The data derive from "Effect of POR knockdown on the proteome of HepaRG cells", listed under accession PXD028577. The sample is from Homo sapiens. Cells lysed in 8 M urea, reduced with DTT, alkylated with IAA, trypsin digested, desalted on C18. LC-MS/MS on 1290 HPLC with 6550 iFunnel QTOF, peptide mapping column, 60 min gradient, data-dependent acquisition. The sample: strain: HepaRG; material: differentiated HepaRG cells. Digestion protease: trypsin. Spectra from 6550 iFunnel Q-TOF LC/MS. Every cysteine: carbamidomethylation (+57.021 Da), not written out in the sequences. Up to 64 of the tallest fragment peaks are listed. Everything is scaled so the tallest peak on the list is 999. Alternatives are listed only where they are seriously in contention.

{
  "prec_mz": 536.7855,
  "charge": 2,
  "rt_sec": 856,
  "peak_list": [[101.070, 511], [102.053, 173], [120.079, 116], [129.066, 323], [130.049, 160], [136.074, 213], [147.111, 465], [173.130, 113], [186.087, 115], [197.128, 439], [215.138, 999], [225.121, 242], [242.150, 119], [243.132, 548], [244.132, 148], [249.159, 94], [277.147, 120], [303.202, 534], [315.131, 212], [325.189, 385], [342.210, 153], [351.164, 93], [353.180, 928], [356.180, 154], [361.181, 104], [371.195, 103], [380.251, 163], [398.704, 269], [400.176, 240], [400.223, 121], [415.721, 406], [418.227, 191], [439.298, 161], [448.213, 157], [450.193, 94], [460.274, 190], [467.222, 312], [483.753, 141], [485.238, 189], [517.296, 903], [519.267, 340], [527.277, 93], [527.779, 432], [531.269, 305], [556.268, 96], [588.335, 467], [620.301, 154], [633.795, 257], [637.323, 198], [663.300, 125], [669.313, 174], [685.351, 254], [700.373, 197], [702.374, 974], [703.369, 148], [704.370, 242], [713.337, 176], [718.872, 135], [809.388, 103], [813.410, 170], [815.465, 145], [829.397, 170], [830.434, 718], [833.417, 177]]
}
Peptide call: EGQAVAVPSSK
P(correct): 0.98
Other candidates: n/a
Modifications: none | Monoisotopic mass: 1071.5560 Da | Precursor mass error: +0.4 ppm | Share of listed intensity explained: 25% | From protein: Zinc finger protein basonuclin-2 (BNC2, Q6ZN30) | Location: 267-277 | Taxon: Homo sapiens | Precursor neutral mass: 1071.556 Da | Residues the ladder does not order: E1-Q3, A4-V5, P8-S10
Interpreted peaks: y1 +K 147.111, y4 +PSS 418.227, y5 +V 517.296, y6 +A 588.335, b3 +EGQ 315.131, b5 +AV 485.238, b6 +A 556.268, y4-H2O 400.223, b5-H2O 467.222, b7-H2O 637.323, a1 102.053, prec-H2O++ 527.779, internal-AVA 242.150, immonium Q 101.070